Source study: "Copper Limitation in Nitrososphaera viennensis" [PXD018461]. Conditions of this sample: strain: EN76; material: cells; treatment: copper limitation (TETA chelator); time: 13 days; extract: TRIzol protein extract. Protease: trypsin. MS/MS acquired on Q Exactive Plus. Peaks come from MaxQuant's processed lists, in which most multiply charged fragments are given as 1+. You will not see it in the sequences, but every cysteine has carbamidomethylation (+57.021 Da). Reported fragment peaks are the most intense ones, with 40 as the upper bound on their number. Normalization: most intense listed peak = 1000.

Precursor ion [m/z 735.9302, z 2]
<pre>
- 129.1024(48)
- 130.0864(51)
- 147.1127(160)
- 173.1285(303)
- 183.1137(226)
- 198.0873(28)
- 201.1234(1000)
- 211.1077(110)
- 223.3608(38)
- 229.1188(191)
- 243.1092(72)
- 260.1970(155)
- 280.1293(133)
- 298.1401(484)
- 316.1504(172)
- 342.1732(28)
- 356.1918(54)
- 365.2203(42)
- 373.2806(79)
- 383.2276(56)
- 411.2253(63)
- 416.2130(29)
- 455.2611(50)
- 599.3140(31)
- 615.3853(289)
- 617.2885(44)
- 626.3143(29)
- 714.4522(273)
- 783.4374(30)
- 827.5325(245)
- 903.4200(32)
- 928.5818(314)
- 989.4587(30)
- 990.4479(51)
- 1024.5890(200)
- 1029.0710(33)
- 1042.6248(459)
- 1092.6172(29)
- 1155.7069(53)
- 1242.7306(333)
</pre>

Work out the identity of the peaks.
201.1234 (a2), 298.1401 (b3-H2O), 1042.6248 (y9), 1242.7306 (y11), 928.5818 (y8), 615.3853 (y5), 714.4522 (y6), 827.5325 (y7), 229.1188 (b2), 316.1504 (b3), 147.1127 (y1), 260.1970 (y2), 211.1077 (b2-H2O), 373.2806 (y3), 243.1092 (int NQ), 411.2253 (b4-H2O), 356.1918 (int NQI), 1155.7069 (y10), 130.0864 (y1-NH3), 455.2611 (int LVNQ), 129.1024 (y1-H2O), 626.3143 (b6-H2O), 416.2130 (int SLNT)

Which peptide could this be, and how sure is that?
1) EVSLNTLVNQILK (99%)

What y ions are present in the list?
y1, y2, y3, y5, y6, y7, y8, y9, y10 and y11.

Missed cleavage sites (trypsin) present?
Zero missed sites.